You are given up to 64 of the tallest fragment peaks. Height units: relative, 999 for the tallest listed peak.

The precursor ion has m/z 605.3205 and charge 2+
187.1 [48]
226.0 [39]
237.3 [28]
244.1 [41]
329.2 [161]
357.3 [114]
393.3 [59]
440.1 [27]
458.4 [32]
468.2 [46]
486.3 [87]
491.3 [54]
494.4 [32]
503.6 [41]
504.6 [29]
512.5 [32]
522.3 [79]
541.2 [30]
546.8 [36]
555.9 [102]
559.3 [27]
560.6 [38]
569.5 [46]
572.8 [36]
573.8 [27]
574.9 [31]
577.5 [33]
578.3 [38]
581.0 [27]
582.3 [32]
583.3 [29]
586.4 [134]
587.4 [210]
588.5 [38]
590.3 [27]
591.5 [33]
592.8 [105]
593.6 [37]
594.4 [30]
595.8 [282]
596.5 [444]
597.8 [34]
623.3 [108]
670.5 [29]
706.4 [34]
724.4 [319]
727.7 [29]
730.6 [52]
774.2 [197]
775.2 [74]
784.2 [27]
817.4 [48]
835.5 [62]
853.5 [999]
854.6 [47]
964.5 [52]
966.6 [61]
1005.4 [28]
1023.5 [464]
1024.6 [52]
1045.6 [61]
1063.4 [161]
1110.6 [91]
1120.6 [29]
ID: VSGIETTEFVK
Confidence: firm, 99%
Close rivals: none close
PTMs: none | Calculated monoisotopic mass: 1208.6289 Da | Intensity explained: 67% | Backbone bonds with an ion: 10 of 10 | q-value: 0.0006 | Residues whose order the peaks leave open: none
Assigned peaks: 853.5 y7+; 1023.5 y9+; 596.5 precursor-H2O++; 724.4 y6+; 587.4 b6+; 1063.4 b10+; 329.2 a4+; 357.3 b4+; 623.3 y5+; 555.9 y10++; 1110.6 y10+; 486.3 b5+; 522.3 y4+; 835.5 y7-H2O+; 1045.6 b10-H2O+; 966.6 y8+; 393.3 y3+; 1024.6 y9+ isotope; 964.5 b9+; 187.1 b2+; 817.4 b8+; 854.6 y7+ isotope; 588.5 b6+ isotope; 706.4 y6-H2O+; 559.3 a6+

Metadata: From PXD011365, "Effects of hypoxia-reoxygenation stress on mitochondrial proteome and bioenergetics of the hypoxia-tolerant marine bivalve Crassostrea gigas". This sample is of Magallana gigas origin. Recorded for this sample: material: gill mitochondria. enzyme=trypsin. Tandem mass spectra were obtained by CID. Low-resolution MS/MS; allow 0.5 m/z on fragment masses.